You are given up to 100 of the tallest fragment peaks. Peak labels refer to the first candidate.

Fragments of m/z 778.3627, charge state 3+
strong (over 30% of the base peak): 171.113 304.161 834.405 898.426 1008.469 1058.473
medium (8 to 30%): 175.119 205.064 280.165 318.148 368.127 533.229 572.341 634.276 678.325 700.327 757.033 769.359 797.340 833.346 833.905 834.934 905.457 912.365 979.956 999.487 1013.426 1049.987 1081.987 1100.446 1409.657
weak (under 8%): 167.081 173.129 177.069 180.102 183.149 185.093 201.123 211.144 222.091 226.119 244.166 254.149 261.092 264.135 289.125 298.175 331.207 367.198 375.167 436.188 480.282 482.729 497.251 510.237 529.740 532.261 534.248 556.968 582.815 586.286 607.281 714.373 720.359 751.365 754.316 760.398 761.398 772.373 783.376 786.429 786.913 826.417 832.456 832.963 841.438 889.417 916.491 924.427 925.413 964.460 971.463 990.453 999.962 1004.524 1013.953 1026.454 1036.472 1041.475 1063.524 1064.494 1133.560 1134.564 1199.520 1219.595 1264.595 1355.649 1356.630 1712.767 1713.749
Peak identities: 175.119 is y1+ +R; 304.161 is y2+ +E; 533.229 is y4+ +ND; 634.276 is y5+ +T; 797.340 is y6+ +Y; 912.365 is y7+ +D; 1013.426 is y8+ +T; 1100.446 is y9+ +S; 1199.520 is y10+ +V; 1409.657 is y12+ +PL; 783.376 is y13++ +R; 833.905 is y14++ +T; 898.426 is y15++ +E; 979.956 is y16++ +Y; 1008.469 is y17++ +G; 1081.987 is y18++ +M[Oxidation]; 171.113 is b2+ +GI; 318.148 is b3+ +M[Oxidation]; 375.167 is b4+ +G; 924.427 is b8+; 1134.564 is b10+ +PL; 889.417 is y15-H2O++; 999.962 is y17-NH3++; 1049.987 is y18-CH4SO++; 254.149 is b3-CH4SO+; 757.033 is parent-CH4SO+++; 177.069 is internal M[Oxidation]G-CO; 183.149 is internal PL-CO; 205.064 is internal M[Oxidation]G; 211.144 is internal PL; 368.127 is internal M[Oxidation]GY; 834.405 is y14++ 13C
Putative peptide: GIM[Oxidation]GYETRPLVSTDYTNDER
Estimated confidence: secure, 99%
Elemental formula: C98H153N27O37S; Mass error: +0.9 ppm; Share of listed intensity explained: 58%; Backbone bonds with an ion: 16 of 19; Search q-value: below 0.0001; Organism: Ectocarpus siliculosus

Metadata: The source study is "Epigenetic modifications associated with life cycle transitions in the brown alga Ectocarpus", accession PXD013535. The material is from Ectocarpus siliculosus. Sample conditions: strain: Ec32; material: histones from isolated nuclei; extract: acid-extracted histones, SDS-PAGE gel band, protease digest. Digest: trypsin. Spectra from Q Exactive HF-X, fragmentation method HCD.